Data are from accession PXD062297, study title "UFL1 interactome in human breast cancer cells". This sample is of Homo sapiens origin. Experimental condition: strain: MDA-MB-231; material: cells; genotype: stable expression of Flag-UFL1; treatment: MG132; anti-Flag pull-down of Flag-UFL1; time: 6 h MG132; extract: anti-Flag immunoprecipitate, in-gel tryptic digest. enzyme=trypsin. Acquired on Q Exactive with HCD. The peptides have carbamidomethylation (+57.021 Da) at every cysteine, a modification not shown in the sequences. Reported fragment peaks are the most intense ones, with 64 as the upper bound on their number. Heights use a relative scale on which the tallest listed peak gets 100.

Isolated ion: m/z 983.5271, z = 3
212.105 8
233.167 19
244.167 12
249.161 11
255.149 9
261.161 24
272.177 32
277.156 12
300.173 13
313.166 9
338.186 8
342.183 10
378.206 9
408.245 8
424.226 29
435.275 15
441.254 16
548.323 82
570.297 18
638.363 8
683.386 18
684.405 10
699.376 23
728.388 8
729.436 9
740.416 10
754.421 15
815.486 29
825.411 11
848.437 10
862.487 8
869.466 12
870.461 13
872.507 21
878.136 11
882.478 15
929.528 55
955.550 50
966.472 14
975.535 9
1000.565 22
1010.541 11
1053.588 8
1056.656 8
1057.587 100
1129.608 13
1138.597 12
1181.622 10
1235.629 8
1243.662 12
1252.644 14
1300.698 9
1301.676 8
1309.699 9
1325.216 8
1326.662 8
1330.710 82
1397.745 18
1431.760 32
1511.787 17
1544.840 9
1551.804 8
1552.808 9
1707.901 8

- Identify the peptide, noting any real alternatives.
  1. WLPPFVELAQQQGGPGWGAGGPGLPLYR, probability 90%

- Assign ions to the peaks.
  [(212.105, "internal GGP"), (249.161, "internal LY-CO"), (272.177, "a2"), (277.156, "internal LY"), (300.173, "b2"), (338.186, "y2"), (342.183, "internal PPF"), (408.245, "y7(2+)"), (441.254, "internal PPFV"), (548.323, "y4"), (570.297, "internal PPFVE"), (683.386, "internal PPFVEL"), (699.376, "y14(2+)"), (740.416, "b6"), (815.486, "y7"), (869.466, "b7"), (870.461, "b7 iso1"), (872.507, "y8"), (929.528, "y9"), (1000.565, "y10"), (1053.588, "b9"), (1057.587, "y11"), (1243.662, "y12"), (1300.698, "y13"), (1309.699, "b11"), (1397.745, "y14"), (1511.787, "y16"), (1551.804, "b14"), (1552.808, "b14 iso1")]

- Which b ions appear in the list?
  b2, b6, b7, b9, b11 and b14.

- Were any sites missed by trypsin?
  Count: 0.